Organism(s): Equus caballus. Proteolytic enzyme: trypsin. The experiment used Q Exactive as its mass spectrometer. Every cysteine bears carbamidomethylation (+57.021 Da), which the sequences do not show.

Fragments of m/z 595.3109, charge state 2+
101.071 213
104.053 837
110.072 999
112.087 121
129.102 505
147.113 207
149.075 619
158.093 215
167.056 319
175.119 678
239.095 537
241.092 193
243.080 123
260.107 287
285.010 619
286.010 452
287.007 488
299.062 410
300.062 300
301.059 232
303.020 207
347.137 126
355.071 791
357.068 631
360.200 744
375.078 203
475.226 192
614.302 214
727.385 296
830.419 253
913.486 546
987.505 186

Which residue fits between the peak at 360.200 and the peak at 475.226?
The step is 115.026; aspartate (D) has residue mass 115.027 and matches it.

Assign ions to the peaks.
y1 175.119 | y3 360.200 | y4 475.226 | b2 260.107 | b3 347.137 | b7 830.419 | y1-17 158.093 | y5-17 614.302 | y6-17 727.385 | y8-17 913.486 | b2-17 243.080 | imm Q 101.071 | imm M 104.053 | imm R-17 112.087

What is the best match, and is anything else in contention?
1. MQSVLRDNAR	almost certain, 99%

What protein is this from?
Apolipoprotein A-IV (APOA4, F6RZ27), residues 167 to 176.

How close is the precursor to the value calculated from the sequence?
The m/z calculates to 595.3089, so the error is +3.3 ppm.

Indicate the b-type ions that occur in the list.
b2, b3 and b7.